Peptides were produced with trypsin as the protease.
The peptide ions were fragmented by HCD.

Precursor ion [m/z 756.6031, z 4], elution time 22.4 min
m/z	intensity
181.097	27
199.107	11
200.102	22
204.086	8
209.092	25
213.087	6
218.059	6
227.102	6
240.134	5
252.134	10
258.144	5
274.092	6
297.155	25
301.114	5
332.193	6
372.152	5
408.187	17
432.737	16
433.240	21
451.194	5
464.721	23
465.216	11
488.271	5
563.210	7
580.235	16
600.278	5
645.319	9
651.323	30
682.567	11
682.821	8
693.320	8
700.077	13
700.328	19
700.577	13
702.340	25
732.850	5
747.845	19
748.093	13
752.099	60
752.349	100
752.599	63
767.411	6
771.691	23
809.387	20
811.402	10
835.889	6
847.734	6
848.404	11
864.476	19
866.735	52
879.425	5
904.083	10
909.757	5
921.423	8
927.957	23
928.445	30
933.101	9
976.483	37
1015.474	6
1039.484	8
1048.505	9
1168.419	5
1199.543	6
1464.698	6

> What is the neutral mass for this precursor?
Using (m/z − 1.00728) × 4, the mass is 3022.383 Da.

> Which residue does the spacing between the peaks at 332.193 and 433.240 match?
The gap amounts to 101.047; the matching residue is threonine (T) at residue mass 101.048.

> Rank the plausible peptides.
EPAQGDLGC(cam)GSPPHRPPAPSSPEGPDTGQK (99%)

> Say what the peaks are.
{"y3": 332.19, "y4": 433.24, "y6": 645.32, "y7": 702.34, "y9^2+": 464.72, "y10": 1015.47, "y12": 1199.54, "y12^2+": 600.28, "y15": 1464.70, "y15^2+": 732.85, "y17^2+": 879.43, "y18^2+": 927.96, "y19^2+": 976.48, "y19^3+": 651.32, "y23^3+": 771.69, "y24^3+": 809.39, "y25^3+": 847.73, "y26^3+": 866.74, "y28^3+": 933.10, "y28^4+": 700.08, "b2": 227.10, "y2-NH3": 258.14, "b2-H2O": 209.09, "b4-H2O": 408.19, "b6-H2O": 580.24, "b7-H2O": 693.32, "b21-H2O^2+": 1039.48, "a2": 199.11, "p-H2O^4+": 752.10, "p-NH3^4+": 752.35, "int. AQ": 200.10, "int. PD": 213.09, "int. GC(cam)": 218.06, "int. PAQ": 297.16, "int. QGD": 301.11, "int. AQGD": 372.15, "int. PPHR": 488.27, "y28^4+ M+1": 700.33, "y28^4+ M+2": 700.58, "p-NH3^4+ M+1": 752.60}